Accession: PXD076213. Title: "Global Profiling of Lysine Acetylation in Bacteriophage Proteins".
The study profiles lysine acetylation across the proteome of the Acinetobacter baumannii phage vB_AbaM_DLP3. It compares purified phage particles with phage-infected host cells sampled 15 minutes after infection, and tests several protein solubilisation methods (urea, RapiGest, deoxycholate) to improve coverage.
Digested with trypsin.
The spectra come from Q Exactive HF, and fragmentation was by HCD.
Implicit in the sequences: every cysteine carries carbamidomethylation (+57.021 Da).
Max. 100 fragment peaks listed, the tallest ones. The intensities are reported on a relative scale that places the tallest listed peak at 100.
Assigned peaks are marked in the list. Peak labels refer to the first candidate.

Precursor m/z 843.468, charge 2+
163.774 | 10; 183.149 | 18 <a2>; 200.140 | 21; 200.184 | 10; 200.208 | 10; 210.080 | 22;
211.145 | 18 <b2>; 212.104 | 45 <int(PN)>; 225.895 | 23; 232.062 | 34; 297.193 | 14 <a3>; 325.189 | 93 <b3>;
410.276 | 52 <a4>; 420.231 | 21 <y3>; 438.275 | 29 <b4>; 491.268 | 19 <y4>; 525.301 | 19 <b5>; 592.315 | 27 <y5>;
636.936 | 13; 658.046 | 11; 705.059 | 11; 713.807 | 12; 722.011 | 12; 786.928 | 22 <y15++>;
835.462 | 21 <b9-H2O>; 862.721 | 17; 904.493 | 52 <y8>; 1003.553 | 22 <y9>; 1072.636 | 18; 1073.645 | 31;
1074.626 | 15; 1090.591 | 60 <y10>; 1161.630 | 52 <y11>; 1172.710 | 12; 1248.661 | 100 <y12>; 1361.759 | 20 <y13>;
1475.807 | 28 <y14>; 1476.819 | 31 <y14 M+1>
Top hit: LPNISASVAQLTACIK (almost certain, 99%)
Chemical formula: C73H128N20O23S; Theoretical neutral mass: 1684.9182 Da; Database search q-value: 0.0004